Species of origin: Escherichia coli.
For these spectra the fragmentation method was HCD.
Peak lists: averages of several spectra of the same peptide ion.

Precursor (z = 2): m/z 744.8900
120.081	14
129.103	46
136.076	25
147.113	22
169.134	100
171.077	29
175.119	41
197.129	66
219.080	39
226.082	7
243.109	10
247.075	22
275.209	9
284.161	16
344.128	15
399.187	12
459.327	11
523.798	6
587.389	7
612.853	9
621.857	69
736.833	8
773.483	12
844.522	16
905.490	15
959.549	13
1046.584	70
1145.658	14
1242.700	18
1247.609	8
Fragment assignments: y1-H2O 129.103, y1 147.113, internal-PV-CO 169.134, internal-PV 197.129, a2 219.080, b2 247.075, y2 275.209, internal-PVS 284.161, b3 344.128, internal-PVSD 399.187, y4 459.327, y10^2 523.798, y5 587.389, y12-H2O^2 612.853, y12^2 621.857, y7 773.483, y8 844.522, y9 959.549, y10 1046.584, y11 1145.658, y12 1242.700
Potential peptides:
1. DMPVSDASVQALKK [very high, 99%]
Modified residues: none
Share of listed intensity explained: 79%
Bond coverage: 10 of 13